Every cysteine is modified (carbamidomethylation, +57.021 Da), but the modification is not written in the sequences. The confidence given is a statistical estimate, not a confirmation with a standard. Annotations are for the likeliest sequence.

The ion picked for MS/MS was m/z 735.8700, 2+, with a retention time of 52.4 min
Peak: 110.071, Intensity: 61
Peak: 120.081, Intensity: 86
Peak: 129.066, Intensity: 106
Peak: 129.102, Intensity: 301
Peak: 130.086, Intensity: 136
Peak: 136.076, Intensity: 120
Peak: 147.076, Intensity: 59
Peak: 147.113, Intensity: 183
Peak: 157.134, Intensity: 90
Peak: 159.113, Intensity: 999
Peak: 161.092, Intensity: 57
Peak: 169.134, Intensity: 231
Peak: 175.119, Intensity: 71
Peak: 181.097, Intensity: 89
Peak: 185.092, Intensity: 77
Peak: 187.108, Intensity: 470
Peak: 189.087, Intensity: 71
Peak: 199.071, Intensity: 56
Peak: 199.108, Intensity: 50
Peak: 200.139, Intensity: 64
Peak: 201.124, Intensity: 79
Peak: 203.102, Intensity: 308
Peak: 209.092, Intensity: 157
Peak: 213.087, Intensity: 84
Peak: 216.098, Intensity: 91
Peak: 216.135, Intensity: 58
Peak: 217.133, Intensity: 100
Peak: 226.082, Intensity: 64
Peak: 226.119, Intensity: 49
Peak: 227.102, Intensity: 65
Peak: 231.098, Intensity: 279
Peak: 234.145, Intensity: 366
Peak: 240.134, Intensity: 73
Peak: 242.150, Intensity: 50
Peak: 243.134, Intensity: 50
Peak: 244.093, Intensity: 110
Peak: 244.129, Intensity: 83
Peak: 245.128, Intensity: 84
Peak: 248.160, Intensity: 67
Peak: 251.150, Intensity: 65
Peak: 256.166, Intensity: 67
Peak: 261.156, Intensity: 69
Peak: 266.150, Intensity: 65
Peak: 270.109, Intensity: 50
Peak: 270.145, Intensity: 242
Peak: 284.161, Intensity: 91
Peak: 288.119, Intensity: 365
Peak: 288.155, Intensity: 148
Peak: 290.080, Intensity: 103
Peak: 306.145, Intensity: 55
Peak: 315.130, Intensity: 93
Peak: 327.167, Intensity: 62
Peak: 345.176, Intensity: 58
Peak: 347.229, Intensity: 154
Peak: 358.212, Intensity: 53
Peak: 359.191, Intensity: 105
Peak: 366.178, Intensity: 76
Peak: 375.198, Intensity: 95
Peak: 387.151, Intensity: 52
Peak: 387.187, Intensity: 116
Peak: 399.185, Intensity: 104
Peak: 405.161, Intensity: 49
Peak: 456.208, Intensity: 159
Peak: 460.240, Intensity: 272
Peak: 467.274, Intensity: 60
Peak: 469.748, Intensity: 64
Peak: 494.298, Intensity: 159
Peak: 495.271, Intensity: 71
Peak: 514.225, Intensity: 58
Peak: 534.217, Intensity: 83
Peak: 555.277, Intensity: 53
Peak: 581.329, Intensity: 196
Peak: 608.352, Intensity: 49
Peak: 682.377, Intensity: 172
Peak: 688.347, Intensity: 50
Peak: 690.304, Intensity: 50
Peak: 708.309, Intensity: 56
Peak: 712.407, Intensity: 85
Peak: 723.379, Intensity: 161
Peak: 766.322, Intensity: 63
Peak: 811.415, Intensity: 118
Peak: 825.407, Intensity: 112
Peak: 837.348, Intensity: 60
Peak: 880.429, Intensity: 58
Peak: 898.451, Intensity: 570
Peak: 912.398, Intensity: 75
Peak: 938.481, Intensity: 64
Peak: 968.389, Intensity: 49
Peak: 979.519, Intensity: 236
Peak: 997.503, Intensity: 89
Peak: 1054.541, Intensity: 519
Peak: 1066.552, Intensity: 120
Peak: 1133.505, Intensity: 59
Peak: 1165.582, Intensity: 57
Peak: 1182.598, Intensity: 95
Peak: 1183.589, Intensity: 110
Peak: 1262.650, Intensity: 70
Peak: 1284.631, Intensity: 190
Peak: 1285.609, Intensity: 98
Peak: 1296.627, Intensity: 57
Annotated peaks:
- 147.113: y(1)+ +K
- 234.145: y(2)+ +S
- 347.229: y(3)+ +L
- 494.298: y(4)+ +F
- 581.329: y(5)+ +S
- 682.377: y(6)+ +T
- 811.415: y(7)+ +E
- 898.451: y(8)+ +S
- 1054.541: y(10)+ +GV
- 1183.589: y(11)+ +E
- 1284.631: y(12)+ +T
- 187.108: b(2)+ +SV
- 288.155: b(3)+ +T
- 129.102: y(1)-H2O+
- 130.086: y(1)-NH3+
- 216.135: y(2)-H2O+
- 1165.582: y(11)-H2O+
- 270.145: b(3)-H2O+
- 399.185: b(4)-H2O+
- 456.208: b(5)-H2O+
- 555.277: b(6)-H2O+
- 159.113: a(2)+
- 161.092: int TS-CO
- 189.087: int TS
- 201.124: int VT
- 203.102: int TE-CO
- 213.087: int TE-H2O
- 226.119: int GVS-H2O
- 231.098: int TE
- 244.129: int GVS
- 270.109: int TEG-H2O
- 288.119: int TEG
- 387.187: int VTEG
- 405.161: int SETS
- 120.081: F immonium
Likeliest peptide: SVTEGVSETSFLSK
How sure: secure
Mods: none | Share of listed intensity explained: 57% | Bond coverage: 11 of 13 | Observed mass: 1469.725 Da | Residues the ladder does not order: S1-V2, G5-V6

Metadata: The specimen is from Homo sapiens. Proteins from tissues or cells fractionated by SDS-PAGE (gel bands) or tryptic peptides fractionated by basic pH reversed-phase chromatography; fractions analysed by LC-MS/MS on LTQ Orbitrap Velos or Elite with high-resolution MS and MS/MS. Experimental condition: clinical group: histologically normal; time: adult; material: B cells; extract: basic reversed-phase peptide fractionation; method: basic reversed-phase fractionation, LTQ Orbitrap Elite; fraction: 05. For these spectra the fragmentation method was HCD.